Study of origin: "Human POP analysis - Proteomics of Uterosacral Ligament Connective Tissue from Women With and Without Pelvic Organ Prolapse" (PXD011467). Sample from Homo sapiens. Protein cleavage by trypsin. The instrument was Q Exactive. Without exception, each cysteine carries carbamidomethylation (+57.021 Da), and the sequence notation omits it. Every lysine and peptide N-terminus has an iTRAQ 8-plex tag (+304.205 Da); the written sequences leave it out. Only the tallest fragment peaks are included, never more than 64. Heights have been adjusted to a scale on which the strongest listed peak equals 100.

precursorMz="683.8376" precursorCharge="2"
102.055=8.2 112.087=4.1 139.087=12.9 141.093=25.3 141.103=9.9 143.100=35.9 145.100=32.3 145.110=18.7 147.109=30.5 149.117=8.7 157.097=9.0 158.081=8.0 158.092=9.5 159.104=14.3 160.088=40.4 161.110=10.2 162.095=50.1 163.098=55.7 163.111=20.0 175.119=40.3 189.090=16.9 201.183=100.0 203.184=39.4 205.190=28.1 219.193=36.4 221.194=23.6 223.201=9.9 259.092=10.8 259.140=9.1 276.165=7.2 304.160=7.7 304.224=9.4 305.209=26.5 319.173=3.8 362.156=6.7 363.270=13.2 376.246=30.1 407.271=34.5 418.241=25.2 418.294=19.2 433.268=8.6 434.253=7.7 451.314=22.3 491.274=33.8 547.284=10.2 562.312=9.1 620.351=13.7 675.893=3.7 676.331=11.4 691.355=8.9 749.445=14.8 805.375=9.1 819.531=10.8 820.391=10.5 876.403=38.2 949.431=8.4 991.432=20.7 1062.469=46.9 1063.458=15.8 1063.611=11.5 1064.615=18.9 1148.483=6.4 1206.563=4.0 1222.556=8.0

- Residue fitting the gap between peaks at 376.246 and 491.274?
  gap=115.028; residue=aspartate (D); residue mass=115.027

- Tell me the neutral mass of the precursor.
  1365.661 Da, calculated as (m/z − 1.00728) × 2.

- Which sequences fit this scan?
  ADAEEEAATR
Probability correct: 0.99
Also possible: none found

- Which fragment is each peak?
  102.06 [imm E], 112.09 [imm R-NH3], 158.09 [y1-NH3], 175.12 [y1], 259.14 [y2-NH3], 276.17 [y2], 376.25 [b1], 418.24 [y4], 491.27 [b2], 547.28 [y5], 562.31 [b3], 676.33 [y6], 691.36 [b4], 805.38 [y7], 820.39 [b5], 876.40 [y8], 949.43 [b6], 991.43 [y9]

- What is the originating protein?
  Cytoplasmic dynein 1 intermediate chain 2 (DYNC1I2, Q13409), residues 626 to 635.

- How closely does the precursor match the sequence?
  The computed m/z is 683.8412; the error is therefore -5.3 ppm.